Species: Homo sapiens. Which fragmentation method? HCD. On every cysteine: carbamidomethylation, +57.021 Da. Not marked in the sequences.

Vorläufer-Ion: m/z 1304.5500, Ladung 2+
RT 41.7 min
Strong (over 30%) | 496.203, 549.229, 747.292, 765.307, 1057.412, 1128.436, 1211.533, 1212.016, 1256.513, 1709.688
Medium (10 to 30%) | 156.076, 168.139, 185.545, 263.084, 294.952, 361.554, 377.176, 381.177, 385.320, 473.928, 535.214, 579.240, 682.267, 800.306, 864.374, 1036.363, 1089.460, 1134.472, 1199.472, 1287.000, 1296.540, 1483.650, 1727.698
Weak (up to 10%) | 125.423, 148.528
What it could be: {"EGPGPEDTVQDNLGAAGAEEEQEEH": 0.90}
PTMs: none
Theoretical neutral mass: 2607.0845 Da
Mass error: +0.4 ppm
Matched intensity: 63%
Bond coverage: 10 of 24
Protein: Lymphocyte-specific protein 1 (LSP1, P33241)
Residues: 143-167
Residues whose order the peaks leave open: E1-G2, P3-G4, P5-D7, T8-D11, N12-L13, G17-E19, E20-E24
Marked peaks:
- y9, 1057.412
- y12, 1256.513
- y23++, 1211.533
- y10, 1128.436
- b6-H2O, 549.229
- y16-NH3, 1709.688
- b8-H2O, 765.307
- int. PGPED, 496.203
- y21++, 1134.472
- y14, 1483.650
- y1, 156.076
- b9-H2O, 864.374
- y6, 800.306
- y11, 1199.472
- int. PGPE, 381.177
- b7, 682.267